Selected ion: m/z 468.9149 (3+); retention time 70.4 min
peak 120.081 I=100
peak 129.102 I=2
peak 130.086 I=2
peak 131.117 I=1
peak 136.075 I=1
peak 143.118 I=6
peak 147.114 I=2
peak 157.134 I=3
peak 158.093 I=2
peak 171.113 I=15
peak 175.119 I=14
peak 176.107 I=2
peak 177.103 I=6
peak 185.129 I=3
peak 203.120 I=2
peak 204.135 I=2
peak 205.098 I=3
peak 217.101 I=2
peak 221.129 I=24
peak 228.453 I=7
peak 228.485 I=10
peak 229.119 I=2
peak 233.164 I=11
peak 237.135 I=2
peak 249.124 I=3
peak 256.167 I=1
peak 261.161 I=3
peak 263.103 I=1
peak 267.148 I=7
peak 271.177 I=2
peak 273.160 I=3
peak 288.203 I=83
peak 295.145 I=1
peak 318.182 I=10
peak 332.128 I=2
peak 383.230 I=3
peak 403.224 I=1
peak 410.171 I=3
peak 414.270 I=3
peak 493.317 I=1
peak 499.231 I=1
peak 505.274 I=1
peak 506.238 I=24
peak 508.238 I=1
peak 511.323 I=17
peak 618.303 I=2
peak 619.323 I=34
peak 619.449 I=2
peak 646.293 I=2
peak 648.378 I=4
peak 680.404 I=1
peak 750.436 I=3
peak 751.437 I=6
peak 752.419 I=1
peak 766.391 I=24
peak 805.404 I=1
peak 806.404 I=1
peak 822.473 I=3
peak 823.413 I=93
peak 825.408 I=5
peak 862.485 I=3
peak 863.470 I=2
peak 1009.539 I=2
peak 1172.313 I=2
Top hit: TFFFDVHPPLGK (secure, 99%)
Modified residues: none; Chemical formula: C70H97N15O16; Precursor error: -0.6 ppm; Bonds covered: 8 of 11; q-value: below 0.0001; Organism: Homo sapiens; Observed mass: 1403.723 Da
Peak assignments: imm F 120.081 | a2 221.129 | y5 511.323 | y6 648.378 | y8 862.485 | b2 249.124 | internal FFD 410.171 | y4 414.270 | y2 204.135 | y1-H2O 129.102 | y9 1009.539 | y1 147.114 | y1-NH3 130.086 | internal FDVH 499.231 | y9++ 505.274 | y5++ 256.167

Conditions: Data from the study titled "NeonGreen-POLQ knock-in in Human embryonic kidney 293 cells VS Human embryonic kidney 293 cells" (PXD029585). The sample was taken from Homo sapiens. Pull-down of endogenously NeonGreen-tagged DNA polymerase theta (Polθ) from nuclear extracts of HEK-293T knock-in cells to identify its binding partners, compared with the same beads incubated in extracts of untagged parental HEK cells. The study addresses how Polθ repairs DNA double-strand breaks in mitosis and interacts with homologous recombination proteins; three independent experiments were analysed. The sample: strain: HEK-293T; material: nuclear extract; extract: mNeonGreen-Trap immunoprecipitation. The proteins had been digested by trypsin. Which instrument and fragmentation? Orbitrap Exploris 480 and HCD.